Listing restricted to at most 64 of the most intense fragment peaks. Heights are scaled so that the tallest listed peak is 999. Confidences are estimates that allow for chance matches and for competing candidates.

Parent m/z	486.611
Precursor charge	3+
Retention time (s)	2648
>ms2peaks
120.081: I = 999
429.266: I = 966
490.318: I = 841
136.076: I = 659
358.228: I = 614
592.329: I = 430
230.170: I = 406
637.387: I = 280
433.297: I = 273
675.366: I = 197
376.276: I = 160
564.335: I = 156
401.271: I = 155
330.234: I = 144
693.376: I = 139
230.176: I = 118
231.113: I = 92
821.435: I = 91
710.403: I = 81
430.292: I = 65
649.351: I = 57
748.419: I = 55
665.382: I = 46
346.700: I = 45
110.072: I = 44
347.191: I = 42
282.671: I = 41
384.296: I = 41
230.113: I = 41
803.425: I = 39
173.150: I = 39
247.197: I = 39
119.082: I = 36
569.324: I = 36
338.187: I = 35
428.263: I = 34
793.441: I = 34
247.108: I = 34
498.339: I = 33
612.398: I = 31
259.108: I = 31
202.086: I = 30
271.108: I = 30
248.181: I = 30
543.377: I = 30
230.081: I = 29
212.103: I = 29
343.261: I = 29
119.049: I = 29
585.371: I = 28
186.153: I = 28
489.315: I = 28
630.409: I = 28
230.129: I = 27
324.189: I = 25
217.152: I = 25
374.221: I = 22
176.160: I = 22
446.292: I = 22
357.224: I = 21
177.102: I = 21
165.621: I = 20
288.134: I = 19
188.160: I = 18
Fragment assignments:
376.276,y1
433.297,y2
217.152,y2++
490.318,y3
637.387,y4
358.228,b1
429.266,b2
592.329,b3
693.376,b4
821.435,b5
748.419,y5-NH3
675.366,b4-H2O
803.425,b5-H2O
330.234,a1
401.271,a2
564.335,a3
665.382,a4
793.441,a5
212.103,int(TQ-H2O)
230.113,int(TQ)
120.081,imm F
136.076,imm Y
230.170,tag ion
Candidates, best first:
1. (+229.16)-QAYTQFGGK(+229.16) - 0.99
Calculated mass: 1456.8080 Da; Matched intensity: 82%; Bond coverage: 8 of 8; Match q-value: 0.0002; Stretches of unproven order: none

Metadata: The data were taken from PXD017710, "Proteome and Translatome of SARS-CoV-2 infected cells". Sample from Homo sapiens. Experimental condition: run type: fraction series; material: cells; fraction: 5. The proteins were cleaved with trypsin. Instrument used: Q Exactive HF. Fragmentation used: HCD.